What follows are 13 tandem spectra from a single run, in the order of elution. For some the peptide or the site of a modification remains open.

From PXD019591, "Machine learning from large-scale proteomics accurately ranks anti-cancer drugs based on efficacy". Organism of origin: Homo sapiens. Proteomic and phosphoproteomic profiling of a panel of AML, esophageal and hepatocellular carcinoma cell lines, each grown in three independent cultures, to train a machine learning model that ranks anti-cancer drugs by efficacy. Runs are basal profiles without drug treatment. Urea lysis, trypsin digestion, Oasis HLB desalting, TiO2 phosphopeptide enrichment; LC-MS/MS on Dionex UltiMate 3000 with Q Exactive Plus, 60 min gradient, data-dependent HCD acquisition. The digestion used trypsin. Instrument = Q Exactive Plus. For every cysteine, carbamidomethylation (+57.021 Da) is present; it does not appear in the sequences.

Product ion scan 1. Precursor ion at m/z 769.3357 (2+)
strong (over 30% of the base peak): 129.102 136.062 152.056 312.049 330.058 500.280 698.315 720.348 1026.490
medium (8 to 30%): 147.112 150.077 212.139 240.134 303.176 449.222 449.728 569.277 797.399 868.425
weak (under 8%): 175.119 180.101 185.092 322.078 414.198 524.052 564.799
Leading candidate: ASVSS[Phospho]SAAVEHEQR, probability 50%; alternatively ASVS[Phospho]SSAAVEHEQR, probability 30%; alternatively AS[Phospho]VSSSAAVEHEQR, probability 15%
Species: Homo sapiens
Fragment matches for the leading candidate:
175.119	y1
240.134	b3-H2O
303.176	y2
414.198	b5-H3PO4
569.277	y4
698.315	y5
720.348	parent-H3PO4++
797.399	y6
868.425	y7
1026.490	y9

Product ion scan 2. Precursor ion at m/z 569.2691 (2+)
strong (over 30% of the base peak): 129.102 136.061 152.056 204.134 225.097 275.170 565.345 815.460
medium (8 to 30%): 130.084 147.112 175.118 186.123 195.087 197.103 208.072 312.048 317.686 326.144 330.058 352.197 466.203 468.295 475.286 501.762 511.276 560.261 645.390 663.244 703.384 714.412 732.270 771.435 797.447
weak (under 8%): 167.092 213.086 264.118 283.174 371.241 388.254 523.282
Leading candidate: SHTS[Phospho]AVSIAGK, probability 99%
Error: +0.8 ppm
Explained intensity: 46%
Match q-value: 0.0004
Species: Homo sapiens
Stretches of unproven order: S1-H2, A5-V6
Fragment matches:
129.102	y1-H2O
130.084	y1-NH3
147.112	y1
186.123	y2-H2O
197.103	a2
204.134	y2
225.097	b2
275.170	y3
326.144	b3
388.254	y4
466.203	b5-H3PO4
475.286	y5
560.261	parent-H2O++
645.390	y7
663.244	b6
714.412	y8-H3PO4
732.270	b7-H2O
815.460	y9-H3PO4

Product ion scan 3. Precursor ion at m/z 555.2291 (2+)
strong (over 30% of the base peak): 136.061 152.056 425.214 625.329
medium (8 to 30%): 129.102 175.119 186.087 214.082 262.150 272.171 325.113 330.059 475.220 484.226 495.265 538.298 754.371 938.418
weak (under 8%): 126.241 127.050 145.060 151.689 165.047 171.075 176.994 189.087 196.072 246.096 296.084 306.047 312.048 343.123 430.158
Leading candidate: TSS[Phospho]ESIYSR, probability 65%; alternatively TS[Phospho]SESIYSR, probability 25%; alternatively T[Phospho]SSESIYSR, probability 10%
Species: Homo sapiens
Fragment matches for the leading candidate:
171.075	b2-H2O
175.119	y1
189.087	b2
262.150	y2
425.214	y3
538.298	y4
625.329	y5
754.371	y6

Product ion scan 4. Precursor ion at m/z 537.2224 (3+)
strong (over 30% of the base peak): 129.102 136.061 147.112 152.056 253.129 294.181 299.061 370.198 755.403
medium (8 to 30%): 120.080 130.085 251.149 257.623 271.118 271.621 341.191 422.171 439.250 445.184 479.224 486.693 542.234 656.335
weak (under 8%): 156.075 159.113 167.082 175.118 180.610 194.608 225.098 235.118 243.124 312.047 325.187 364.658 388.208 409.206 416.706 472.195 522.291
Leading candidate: HIHS[Phospho]SSDDEIDFK, probability 40%; alternatively HIHSSS[Phospho]DDEIDFK, probability 40%; alternatively HIHSS[Phospho]SDDEIDFK, probability 15%
Species: Homo sapiens
Fragment matches for the leading candidate:
120.080	Imm-F
129.102	y1-H2O
130.085	y1-NH3
147.112	y1
194.608	b3++
251.149	b2
294.181	y2
370.198	b3-H2O
388.208	b3
409.206	y3
522.291	y4

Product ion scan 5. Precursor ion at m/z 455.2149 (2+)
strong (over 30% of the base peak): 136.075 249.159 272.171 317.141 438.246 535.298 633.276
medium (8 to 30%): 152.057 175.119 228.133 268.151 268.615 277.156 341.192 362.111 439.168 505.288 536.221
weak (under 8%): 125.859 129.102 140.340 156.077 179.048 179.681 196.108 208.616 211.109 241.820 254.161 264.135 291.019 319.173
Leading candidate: LYPPS[Phospho]PR, probability 99%
Error: -0.5 ppm
Explained intensity: 88%
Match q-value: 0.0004
Species: Homo sapiens
Stretches of unproven order: L1-Y2
Fragment matches:
136.075	Imm-Y
175.119	y1
249.159	a2
254.161	y2-H2O
268.151	y5-H3PO4++
268.615	y4++
272.171	y2
277.156	b2
317.141	y5++
341.192	y3-H3PO4
362.111	int(PPS[Phospho])
438.246	y4-H3PO4
439.168	y3
535.298	y5-H3PO4
536.221	y4
633.276	y5

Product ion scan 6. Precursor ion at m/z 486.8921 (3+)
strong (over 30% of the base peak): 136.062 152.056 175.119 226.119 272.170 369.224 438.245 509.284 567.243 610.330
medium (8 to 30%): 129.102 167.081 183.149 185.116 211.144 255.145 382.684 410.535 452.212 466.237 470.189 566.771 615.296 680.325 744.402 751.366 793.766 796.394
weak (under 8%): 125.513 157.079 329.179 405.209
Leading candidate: LPPQEDATAS[Phospho]PPR, probability 99%
Error: -0.5 ppm
Explained intensity: 71%
Species: Homo sapiens
Stretches of unproven order: L1-P2, P3-D6, T8-S10
Fragment matches:
175.119	y1
183.149	a2
185.116	y3++
211.144	b2
226.119	int(PQ)
255.145	y2-NH3
272.170	y2
369.224	y3
438.245	y4-H3PO4
452.212	int(PPQE)
470.189	int(PQED)
509.284	y5-H3PO4
567.243	int(PPQED)
610.330	y6-H3PO4
680.325	b6
751.366	b7
796.394	y8-H3PO4

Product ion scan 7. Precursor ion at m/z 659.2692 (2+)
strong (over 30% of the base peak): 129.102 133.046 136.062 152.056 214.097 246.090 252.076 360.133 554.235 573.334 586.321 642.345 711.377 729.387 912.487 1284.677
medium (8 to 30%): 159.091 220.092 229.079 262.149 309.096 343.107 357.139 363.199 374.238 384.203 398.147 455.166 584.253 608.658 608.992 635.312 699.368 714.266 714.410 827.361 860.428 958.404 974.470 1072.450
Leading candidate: MNNMSS[Phospho]PLTSR, probability 98%
Error: -1.2 ppm
Explained intensity: 30%
Species: Homo sapiens
Stretches of unproven order: M1-N2, S5-S6, P7-L8, S10-R11
Fragment matches:
246.090	b2
262.149	y2
343.107	b3-NH3
360.133	b3
363.199	y3
573.334	y5
729.387	y7-H3PO4
827.361	y7
860.428	y8-H3PO4
958.404	y8
974.470	y9-H3PO4
1072.450	y9

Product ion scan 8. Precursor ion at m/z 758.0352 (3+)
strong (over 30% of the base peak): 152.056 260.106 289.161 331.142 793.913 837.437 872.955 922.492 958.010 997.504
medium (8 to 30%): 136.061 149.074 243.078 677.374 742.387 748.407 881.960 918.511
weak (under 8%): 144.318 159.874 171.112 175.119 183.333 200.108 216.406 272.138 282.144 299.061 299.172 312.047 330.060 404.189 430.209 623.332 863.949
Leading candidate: MQAVASPVRPAS[Phospho]PSAPLQDNR, probability 98%
Error: +0.3 ppm
Explained intensity: 76%
Species: Homo sapiens
Stretches of unproven order: M1-Q2, A5-S12, P13-A15, P16-Q18
Fragment matches:
171.112	int(AV)
175.119	y1
243.078	b2-NH3
260.106	b2
272.138	y2-NH3
289.161	y2
299.172	int(QAV)
331.142	b3
404.189	y3
430.209	b4
742.387	y6
793.913	y15-H3PO4++
837.437	y16-H3PO4++
872.955	y17-H3PO4++
922.492	b9-H2O
958.010	y19-H3PO4++
997.504	y9

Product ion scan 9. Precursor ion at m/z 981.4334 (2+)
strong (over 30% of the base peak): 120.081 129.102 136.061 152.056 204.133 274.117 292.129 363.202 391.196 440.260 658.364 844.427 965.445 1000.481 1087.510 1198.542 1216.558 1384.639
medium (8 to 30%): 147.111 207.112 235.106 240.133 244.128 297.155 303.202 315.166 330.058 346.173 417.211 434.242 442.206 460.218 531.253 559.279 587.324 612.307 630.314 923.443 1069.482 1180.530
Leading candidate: FSGVASVESSS[Phospho]GEAFHVGK, probability 85%; alternatively FSGVASVESS[Phospho]SGEAFHVGK, probability 10%
Error: -2.3 ppm
Explained intensity: 57%
Species: Bos taurus
Stretches of unproven order: F1-S2, A5-S11, G12-E13
Fragment matches for the leading candidate:
120.081	Imm-F
129.102	y1-H2O
147.111	y1
204.133	y2
207.112	a2
235.106	b2
244.128	int(SGV)
274.117	b3-H2O
292.129	b3
303.202	y3
315.166	int(SGVA)
363.202	a4
391.196	b4
440.260	y4
531.253	b6-H2O
587.324	y5
658.364	y6
844.427	y8
1000.481	y10-H3PO4
1087.510	y11-H3PO4
1216.558	y12-H3PO4

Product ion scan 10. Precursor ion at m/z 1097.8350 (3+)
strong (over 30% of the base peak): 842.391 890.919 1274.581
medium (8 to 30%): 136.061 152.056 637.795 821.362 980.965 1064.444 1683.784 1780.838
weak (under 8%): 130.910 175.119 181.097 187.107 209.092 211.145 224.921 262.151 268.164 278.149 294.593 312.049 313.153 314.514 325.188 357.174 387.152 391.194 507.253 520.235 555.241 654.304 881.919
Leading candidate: VSSTESVIQSNTPT[Phospho]PPPSQPLNETAEEESR, probability 35%; alternatively VSSTESVIQSNT[Phospho]PTPPPSQPLNETAEEESR, probability 20%; alternatively VSSTES[Phospho]VIQSNTPTPPPSQPLNETAEEESR, probability 15%; alternatively VSS[Phospho]TESVIQSNTPTPPPSQPLNETAEEESR, probability 10%; alternatively something unlisted, probability 20%
Fragment matches for the leading candidate:
175.119	y1
187.107	b2
211.145	int(PL)
262.151	y2
325.188	int(PLN)
357.174	b4-H2O
391.194	y3
507.253	int(PPPSQ)
520.235	y4
637.795	y11++
821.362	y7
842.391	y15++
881.919	y16-H2O++
890.919	y16++
980.965	y18-H3PO4++
1064.444	y9
1274.581	y11
1683.784	y15
1780.838	y16

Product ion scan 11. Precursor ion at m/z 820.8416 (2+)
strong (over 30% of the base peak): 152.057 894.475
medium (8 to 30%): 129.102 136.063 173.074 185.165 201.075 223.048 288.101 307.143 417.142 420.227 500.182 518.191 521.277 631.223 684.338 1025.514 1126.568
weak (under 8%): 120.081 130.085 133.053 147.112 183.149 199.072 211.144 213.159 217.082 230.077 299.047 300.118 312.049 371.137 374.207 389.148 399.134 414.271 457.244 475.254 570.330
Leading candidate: S[Phospho]MSETMPLYTLCK, probability 90%; alternatively SMS[Phospho]ETMPLYTLCK, probability 5%
Error: -0.6 ppm
Explained intensity: 60%
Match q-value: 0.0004
Species: Homo sapiens
Stretches of unproven order: S1-M2, S3-E4, P7-L8
Fragment matches for the leading candidate:
129.102	y1-H2O
130.085	y1-NH3
147.112	y1
183.149	int(PL-CO)
199.072	int(SE-H2O)
211.144	int(PL)
217.082	int(SE)
288.101	b3-H3PO4
299.047	b2
307.143	y2
374.207	int(PLY)
417.142	b4-H3PO4
420.227	y3
475.254	int(PLYT)
518.191	b5-H3PO4
521.277	y4
684.338	y5
894.475	y7
1025.514	y8
1126.568	y9

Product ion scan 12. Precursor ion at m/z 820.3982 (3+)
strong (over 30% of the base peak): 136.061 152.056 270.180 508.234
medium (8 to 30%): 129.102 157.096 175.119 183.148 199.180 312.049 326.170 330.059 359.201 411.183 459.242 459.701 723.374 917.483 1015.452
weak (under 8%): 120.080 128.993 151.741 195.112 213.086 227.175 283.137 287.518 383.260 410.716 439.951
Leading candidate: GVLLPGAGGAAGFGMTSPPPPTS[Phospho]PSR, probability 75%; alternatively GVLLPGAGGAAGFGMTSPPPPT[Phospho]SPSR, probability 10%; alternatively something unlisted, probability 15%
Fragment matches for the leading candidate:
120.080	Imm-F
129.102	a2
157.096	b2
175.119	y1
195.112	int(PP)
199.180	int(LL-CO)
227.175	int(LL)
270.180	b3
283.137	int(PGAG)
359.201	y3
383.260	b4
410.716	y8-H3PO4++
411.183	y7++
459.242	y9-H3PO4++
459.701	y8++
508.234	y9++
723.374	y7-H3PO4
917.483	y9-H3PO4
1015.452	y9

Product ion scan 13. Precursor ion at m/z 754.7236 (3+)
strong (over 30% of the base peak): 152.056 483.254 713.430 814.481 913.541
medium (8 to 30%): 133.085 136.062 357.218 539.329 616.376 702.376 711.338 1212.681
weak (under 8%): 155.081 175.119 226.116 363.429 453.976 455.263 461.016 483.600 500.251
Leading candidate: AS[Phospho]TAGLPTTLGPAMVTPGVATIR, probability 60%; alternatively AST[Phospho]AGLPTTLGPAMVTPGVATIR, probability 25%; alternatively something unlisted, probability 15%
Species: Homo sapiens
Fragment matches for the leading candidate:
155.081	int(GP)
175.119	y1
226.116	int(GPA)
357.218	y7++
483.254	b6-H3PO4
500.251	int(PAMVT)
616.376	y6
713.430	y7
814.481	y8
913.541	y9
1212.681	y12